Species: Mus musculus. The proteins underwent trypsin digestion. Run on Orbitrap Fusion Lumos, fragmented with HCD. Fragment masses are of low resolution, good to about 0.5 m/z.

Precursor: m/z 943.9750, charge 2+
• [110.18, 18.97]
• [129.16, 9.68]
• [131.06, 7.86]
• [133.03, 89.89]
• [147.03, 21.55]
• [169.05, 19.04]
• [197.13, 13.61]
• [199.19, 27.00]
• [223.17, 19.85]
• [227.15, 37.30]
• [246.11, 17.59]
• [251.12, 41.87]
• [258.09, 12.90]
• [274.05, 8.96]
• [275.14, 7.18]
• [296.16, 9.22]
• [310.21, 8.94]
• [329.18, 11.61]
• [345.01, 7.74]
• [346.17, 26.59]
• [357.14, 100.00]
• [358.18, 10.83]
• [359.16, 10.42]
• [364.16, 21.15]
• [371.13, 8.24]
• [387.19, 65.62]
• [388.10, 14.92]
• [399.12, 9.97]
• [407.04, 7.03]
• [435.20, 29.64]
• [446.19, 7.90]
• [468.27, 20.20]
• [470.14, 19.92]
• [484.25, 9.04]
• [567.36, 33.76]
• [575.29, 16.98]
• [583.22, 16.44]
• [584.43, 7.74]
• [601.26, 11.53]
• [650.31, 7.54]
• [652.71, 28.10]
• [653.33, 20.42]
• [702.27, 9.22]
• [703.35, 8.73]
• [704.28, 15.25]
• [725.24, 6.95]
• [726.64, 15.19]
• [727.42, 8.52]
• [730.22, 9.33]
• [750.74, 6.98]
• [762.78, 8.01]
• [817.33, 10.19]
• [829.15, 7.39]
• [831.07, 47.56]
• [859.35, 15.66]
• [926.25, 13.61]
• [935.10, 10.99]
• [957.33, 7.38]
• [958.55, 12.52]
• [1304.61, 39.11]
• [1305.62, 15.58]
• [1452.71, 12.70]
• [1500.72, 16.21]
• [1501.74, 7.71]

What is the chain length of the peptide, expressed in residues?
17 amino acid residues.

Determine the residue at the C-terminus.
Lysine [K].

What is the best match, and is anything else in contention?
LLC(cam)PVPDSSTLEEAEVK
Confidence in the match: 0.99

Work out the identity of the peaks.
357.14 y3-H2O, 387.19 b3, 831.07 y15^2, 1304.61 y12, 227.15 b2, 652.71 y12^2, 199.19 a2, 147.03 y1, 246.11 y2, 575.29 y5, 583.22 b5, 1500.72 y14, 1305.62 y12 isotope, 704.28 y6, 388.10 b3 isotope, 935.10 precursor-H2O^2, 817.33 y7, 129.16 y1-H2O, 702.27 y13^2, 484.25 b4, 446.19 y4, 1501.74 y14 isotope, 750.74 y14^2

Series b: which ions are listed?
b2, b3, b4 and b5.

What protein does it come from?
Ubiquitin carboxyl-terminal hydrolase 40 (Usp40, Q8BWR4), residues 809 to 825.

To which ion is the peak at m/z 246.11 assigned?
The ion y2 accounts for m/z 246.11: the last 2 residues (VK), charge 1+.